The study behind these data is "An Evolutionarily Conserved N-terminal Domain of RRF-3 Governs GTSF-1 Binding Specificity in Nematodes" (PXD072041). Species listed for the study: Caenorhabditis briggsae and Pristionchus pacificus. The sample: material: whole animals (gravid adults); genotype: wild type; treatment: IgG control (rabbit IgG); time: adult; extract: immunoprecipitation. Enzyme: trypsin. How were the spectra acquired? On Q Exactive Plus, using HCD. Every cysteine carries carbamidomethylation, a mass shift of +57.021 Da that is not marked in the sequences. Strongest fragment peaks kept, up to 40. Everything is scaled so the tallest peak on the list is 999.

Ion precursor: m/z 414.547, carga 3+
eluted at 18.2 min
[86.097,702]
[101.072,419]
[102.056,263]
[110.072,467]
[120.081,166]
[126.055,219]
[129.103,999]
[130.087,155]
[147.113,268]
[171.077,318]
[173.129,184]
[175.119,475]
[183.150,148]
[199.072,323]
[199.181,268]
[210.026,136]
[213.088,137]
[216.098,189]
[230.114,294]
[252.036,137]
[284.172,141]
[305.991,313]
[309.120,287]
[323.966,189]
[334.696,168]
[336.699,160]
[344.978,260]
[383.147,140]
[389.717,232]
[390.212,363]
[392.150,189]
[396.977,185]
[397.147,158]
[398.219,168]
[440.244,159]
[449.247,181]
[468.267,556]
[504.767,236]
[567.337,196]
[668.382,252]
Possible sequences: {"ESQTQTVGHVR": 0.99}
Mods: none
Chemical formula: C50H84N18O19
Share of listed intensity explained: 41%
Bond coverage: 5 of 10
From protein: DNA helicase (WBGene00094533, A0A8R1U6P2)
Species: Pristionchus pacificus
Order not fixed by the main ion series: E1-Q3, T4-Q5, G8-V10
Fragment ions:
[86.097,702] n/a
[101.072,419] imm. Q
[102.056,263] a1
[110.072,467] imm. H
[120.081,166] n/a
[126.055,219] n/a
[129.103,999] n/a
[130.087,155] n/a
[147.113,268] n/a
[171.077,318] n/a
[173.129,184] n/a
[175.119,475] y1
[183.150,148] n/a
[199.072,323] b2-H2O
[199.181,268] n/a
[210.026,136] n/a
[213.088,137] n/a
[216.098,189] n/a
[230.114,294] n/a
[252.036,137] n/a
[284.172,141] y5++
[305.991,313] n/a
[309.120,287] n/a
[323.966,189] n/a
[334.696,168] y6++
[336.699,160] n/a
[344.978,260] n/a
[383.147,140] n/a
[389.717,232] y7-H2O++
[390.212,363] y7-NH3++
[392.150,189] n/a
[396.977,185] n/a
[397.147,158] n/a
[398.219,168] n/a
[440.244,159] y8-H2O++
[449.247,181] y8++
[468.267,556] y4
[504.767,236] y9-NH3++
[567.337,196] y5
[668.382,252] y6